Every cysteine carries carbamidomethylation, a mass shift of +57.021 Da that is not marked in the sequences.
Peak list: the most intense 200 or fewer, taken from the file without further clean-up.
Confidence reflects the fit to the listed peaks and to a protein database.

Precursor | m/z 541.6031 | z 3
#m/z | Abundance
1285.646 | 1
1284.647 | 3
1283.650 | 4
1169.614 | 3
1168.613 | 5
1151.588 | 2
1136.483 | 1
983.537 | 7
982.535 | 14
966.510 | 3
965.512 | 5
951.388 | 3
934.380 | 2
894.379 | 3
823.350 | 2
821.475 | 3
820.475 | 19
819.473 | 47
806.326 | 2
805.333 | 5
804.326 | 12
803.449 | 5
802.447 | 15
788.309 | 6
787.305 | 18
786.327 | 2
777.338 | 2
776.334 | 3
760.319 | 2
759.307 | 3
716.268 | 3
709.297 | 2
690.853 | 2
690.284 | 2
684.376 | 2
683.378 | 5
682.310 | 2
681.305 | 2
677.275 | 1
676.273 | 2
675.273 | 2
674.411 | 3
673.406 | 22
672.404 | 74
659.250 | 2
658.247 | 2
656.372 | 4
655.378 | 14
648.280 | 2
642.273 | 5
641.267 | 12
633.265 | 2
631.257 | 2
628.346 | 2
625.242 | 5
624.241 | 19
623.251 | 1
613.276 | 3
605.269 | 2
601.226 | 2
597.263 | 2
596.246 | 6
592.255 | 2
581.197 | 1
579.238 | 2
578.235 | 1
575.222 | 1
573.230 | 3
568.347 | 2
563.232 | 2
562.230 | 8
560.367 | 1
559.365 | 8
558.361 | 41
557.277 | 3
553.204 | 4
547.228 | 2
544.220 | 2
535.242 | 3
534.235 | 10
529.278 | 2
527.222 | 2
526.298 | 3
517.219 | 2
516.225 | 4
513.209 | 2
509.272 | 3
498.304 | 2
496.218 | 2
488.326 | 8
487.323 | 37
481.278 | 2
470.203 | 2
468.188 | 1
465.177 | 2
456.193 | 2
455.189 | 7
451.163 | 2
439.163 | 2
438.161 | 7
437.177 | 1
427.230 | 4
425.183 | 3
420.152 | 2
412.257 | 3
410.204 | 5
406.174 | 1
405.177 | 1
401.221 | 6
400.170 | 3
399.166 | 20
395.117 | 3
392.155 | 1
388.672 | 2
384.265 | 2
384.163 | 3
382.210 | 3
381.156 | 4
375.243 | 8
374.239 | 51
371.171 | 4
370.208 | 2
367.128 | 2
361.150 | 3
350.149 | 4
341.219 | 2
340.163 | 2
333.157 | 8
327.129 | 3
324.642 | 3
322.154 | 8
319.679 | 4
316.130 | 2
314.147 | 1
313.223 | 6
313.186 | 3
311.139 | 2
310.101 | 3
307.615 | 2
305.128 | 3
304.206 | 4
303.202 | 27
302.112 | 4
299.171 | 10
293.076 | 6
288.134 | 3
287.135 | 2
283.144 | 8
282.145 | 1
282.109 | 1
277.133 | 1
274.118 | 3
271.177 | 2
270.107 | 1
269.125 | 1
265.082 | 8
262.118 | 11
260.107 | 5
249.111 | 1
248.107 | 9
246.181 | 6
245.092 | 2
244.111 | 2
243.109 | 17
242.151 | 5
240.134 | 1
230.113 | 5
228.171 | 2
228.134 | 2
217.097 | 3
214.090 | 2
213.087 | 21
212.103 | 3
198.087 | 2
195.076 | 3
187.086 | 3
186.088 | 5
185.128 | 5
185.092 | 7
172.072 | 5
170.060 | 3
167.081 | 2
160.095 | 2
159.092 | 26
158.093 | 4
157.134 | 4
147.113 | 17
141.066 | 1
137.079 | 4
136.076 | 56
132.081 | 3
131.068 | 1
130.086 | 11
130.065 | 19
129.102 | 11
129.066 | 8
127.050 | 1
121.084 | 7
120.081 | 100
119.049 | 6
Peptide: AGNPDWYFNALAGVK
Match confidence: very strong, 99%
Other possibilities: none
Modified residues: none; Protein's organism: Segatella baroniae; Stretches of unproven order: A1-G2
Peak annotations:
* 120.081 = imm F
* 672.404 = y7
* 136.076 = imm Y
* 374.239 = y4
* 819.473 = y8
* 558.361 = y6
* 487.323 = y5
* 303.202 = y3
* 159.092 = imm W
* 673.406 = y7 13C
* 213.087 = int. PD
* 399.166 = int. PDW
* 820.475 = y8 13C
* 624.241 = b6-NH3
* 787.305 = b7-NH3
* 147.113 = y1
* 243.109 = b3
* 802.447 = y8-NH3
* 982.535 = y9
* 655.378 = y7-NH3
* 641.267 = b6
* 804.326 = b7
* 130.086 = y1-NH3
* 129.102 = y1-H2O
* 262.118 = int. FN
* 299.171 = int. NAL
* 559.365 = y6 13C
* 488.326 = y5 13C
* 322.154 = b4-H2O
* 562.230 = int. PDWY
* 375.243 = y4 13C
* 129.066 = b2
* 283.144 = int. YF-CO
* 333.157 = int. FNA
* 455.189 = b5
* 121.084 = imm F 13C
* 438.161 = b5-NH3
* 983.537 = y9 13C
* 185.092 = int. PD-CO
* 788.309 = b7-NH3 13C
* 246.181 = y2
* 803.449 = y8-NH3 13C
* 242.151 = int. LAG
* 625.242 = b6-NH3 13C
* 965.512 = y9-NH3
* 186.088 = int. NA
* 172.072 = int. GN
* 1168.613 = y10
* 805.333 = b7 13C
* 642.273 = b6 13C
* 185.128 = int. AL
* 158.093 = int. NA-CO
* 1283.650 = y11
* 137.079 = imm Y 13C
* 302.112 = int. DW
* 350.149 = int. WY
* 304.206 = y3 13C
* 157.134 = int. AL-CO
* 212.103 = int. NP
* 313.186 = int. ALAG
* 400.170 = int. PDW 13C
* 1169.614 = y10 13C
* 613.276 = a6
* 776.334 = a7
* 274.118 = int. DW-CO
* 425.183 = int. YFN
* 674.411 = y7 13C2
* 327.129 = int. NPD
* 821.475 = y8 13C2
* 966.510 = y9-NH3 13C
* 1284.647 = y11 13C
* 341.219 = int. LAGV
* 311.139 = int. YF
* 465.177 = int. DWY
* 934.380 = b8-NH3
* 563.232 = int. PDWY 13C
* 340.163 = b4
* 513.209 = int. NPDW
* 786.327 = b7-H2O
* 690.853 = y12^2
* 228.171 = y2-H2O
* 370.208 = int. NALA
* 228.134 = int. AGV
* 777.338 = a7 13C
* 709.297 = int. PDWYF
* 160.095 = imm W 13C
* 244.111 = b3 13C
* 214.090 = int. PD 13C
* 496.218 = int. YFNA
* 439.163 = b5-NH3 13C
* 1151.588 = y10-NH3
* 456.193 = b5 13C
* 1136.483 = b10
* 560.367 = y6 13C2
* 623.251 = b6-H2O
* 269.125 = int. GNP
* 437.177 = b5-H2O
* 1285.646 = y11 13C2

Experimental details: Sample: Segatella baroniae B14. Experimental condition: strain: B14; material: cells; medium: M2-B. Digestion: trypsin. Fragment spectra were generated by HCD and measured on Q Exactive HF.